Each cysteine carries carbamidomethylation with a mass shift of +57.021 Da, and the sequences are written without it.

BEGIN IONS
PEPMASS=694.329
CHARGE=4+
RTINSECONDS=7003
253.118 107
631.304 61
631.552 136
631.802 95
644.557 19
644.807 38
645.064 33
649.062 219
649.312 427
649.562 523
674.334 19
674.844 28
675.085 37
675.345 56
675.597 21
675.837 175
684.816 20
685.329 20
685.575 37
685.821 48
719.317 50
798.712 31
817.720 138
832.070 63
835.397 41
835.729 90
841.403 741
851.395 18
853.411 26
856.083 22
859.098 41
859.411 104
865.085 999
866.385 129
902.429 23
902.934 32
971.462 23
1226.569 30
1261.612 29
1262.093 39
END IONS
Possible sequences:
1) DHLTAATHWASMDPAVVHPELNGAAY (prob. 0.30)
2) something unlisted (prob. 0.70)
Precursor neutral mass: 2773.287 Da
Assignments: 253.118: y2, 719.317: b13^2, 798.712: b22^3, 817.720: b23^3, 841.403: b24^3, 865.085: b25^3, 902.429: b17^2, 902.934: b17^2 iso1, 971.462: y9, 1261.612: b24^2

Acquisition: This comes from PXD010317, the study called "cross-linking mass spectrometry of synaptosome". Sampled organism(s): Mus musculus. The sample: run type: fraction series; strain: C57BL/6; material: hippocampus; extract: synaptosome fraction; treatment: DSSO cross-linking; fraction: SCX fraction 17. Cleavage enzyme: trypsin. Data were collected with CID fragmentation on LTQ Orbitrap Elite.